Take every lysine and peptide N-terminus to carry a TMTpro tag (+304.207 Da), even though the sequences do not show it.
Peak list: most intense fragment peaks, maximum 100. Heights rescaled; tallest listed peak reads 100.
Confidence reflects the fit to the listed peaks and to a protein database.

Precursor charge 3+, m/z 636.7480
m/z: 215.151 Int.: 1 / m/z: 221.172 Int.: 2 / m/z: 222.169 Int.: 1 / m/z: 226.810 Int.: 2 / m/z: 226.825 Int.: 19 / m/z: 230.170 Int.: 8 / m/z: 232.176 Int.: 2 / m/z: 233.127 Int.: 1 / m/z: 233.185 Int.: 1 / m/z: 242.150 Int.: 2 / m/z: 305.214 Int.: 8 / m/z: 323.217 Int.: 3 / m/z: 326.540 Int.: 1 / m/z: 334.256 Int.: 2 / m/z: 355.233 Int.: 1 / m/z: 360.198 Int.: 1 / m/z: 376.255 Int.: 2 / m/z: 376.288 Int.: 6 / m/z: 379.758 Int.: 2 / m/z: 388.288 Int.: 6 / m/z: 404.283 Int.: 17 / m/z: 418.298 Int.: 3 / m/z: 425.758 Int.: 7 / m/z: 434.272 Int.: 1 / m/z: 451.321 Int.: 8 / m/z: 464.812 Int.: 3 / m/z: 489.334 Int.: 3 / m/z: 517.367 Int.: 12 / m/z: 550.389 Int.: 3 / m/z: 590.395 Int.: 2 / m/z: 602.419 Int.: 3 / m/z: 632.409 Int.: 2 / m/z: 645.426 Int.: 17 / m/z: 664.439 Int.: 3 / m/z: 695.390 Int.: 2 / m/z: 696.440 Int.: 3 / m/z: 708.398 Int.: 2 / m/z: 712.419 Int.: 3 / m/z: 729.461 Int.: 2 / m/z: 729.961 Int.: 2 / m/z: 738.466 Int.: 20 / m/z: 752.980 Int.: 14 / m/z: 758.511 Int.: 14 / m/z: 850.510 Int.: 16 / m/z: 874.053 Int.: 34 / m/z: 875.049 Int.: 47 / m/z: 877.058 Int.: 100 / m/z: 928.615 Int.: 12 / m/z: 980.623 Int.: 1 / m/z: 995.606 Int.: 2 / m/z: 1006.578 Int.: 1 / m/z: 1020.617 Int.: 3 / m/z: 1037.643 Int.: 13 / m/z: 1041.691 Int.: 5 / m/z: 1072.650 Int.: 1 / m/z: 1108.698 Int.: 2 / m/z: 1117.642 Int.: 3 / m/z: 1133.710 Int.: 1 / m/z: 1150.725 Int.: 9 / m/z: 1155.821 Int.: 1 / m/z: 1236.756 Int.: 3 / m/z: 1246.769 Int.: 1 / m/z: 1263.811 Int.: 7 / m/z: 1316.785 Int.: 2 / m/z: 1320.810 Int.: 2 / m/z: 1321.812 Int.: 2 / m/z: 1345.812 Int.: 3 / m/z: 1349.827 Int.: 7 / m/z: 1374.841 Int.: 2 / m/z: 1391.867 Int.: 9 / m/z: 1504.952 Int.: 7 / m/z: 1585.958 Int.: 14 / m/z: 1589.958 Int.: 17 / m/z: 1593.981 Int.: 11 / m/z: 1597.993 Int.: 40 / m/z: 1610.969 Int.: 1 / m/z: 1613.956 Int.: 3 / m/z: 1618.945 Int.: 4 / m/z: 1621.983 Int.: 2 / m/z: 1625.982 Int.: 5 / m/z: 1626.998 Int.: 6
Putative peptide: VLQLLGLPYRK
Conf.: very high, 99%
Theoretical neutral mass: 1907.2217 Da
Explained intensity: 33%
Bonds covered: 8 of 10
Marked peaks: y1 at 451.32; y4²⁺ at 434.27; y5 at 980.62; y6 at 1037.64; y7 at 1150.73; y8 at 1263.81; y8²⁺ at 632.41; y9 at 1391.87; y9²⁺ at 696.44; y10 at 1504.95; y10²⁺ at 752.98; b1 at 404.28; b2 at 517.37; b3 at 645.43; b4 at 758.51; b6 at 928.62; b7 at 1041.69; b10²⁺ at 729.46; y2-NH3 at 590.40; y4-NH3 at 850.51; y4-NH3²⁺ at 425.76; y6-NH3 at 1020.62; y7-NH3 at 1133.71; y9-NH3 at 1374.84; a1 at 376.29; internal LQL at 355.23; cleaved tag at 305.21; b10²⁺ iso1 at 729.96

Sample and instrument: Peptides were produced with trypsin as the protease. The measurements were made on Orbitrap Fusion Lumos.